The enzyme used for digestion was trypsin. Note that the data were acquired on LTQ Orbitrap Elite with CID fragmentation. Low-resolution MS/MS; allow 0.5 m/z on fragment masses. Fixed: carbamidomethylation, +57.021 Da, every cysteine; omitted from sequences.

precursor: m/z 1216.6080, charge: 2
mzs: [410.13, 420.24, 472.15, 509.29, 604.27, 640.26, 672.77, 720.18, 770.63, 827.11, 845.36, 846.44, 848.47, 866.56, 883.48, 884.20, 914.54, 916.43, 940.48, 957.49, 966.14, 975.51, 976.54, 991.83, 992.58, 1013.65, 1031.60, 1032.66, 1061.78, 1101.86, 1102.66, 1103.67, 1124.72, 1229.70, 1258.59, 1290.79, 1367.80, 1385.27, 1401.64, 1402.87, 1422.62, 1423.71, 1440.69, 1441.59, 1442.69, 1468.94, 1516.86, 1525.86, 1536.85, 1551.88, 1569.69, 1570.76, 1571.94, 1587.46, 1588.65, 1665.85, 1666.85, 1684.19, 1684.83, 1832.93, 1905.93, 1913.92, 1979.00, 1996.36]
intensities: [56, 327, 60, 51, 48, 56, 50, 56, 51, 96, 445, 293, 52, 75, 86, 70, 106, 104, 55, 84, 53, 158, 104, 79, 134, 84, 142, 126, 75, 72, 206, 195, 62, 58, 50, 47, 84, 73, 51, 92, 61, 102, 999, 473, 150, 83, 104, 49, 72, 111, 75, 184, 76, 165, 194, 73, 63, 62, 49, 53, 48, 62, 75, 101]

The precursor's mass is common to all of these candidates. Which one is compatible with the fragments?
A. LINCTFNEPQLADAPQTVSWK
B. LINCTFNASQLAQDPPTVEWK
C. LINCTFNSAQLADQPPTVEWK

Answer: A (LINCTFNEPQLADAPQTVSWK). In terms of matched b and y ions, the counts are 17 for A, 5 for B and 5 for C.

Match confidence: confident
Fragment ions:
420.24: y3
845.36: y7
916.43: y8
957.49: y17-H2O 2+
975.51: b8-NH3
976.54: b8-NH3 M+1
992.58: b8
1013.65: y9-H2O
1031.60: y9
1102.66: y10
1401.64: b12
1422.62: y13-H2O
1423.71: y13-NH3
1440.69: y13
1441.59: y13 M+1
1516.86: b13
1551.88: y14-H2O
1570.76: b14-NH3
1571.94: b14-NH3 M+1
1665.85: y15-H2O
1684.83: b15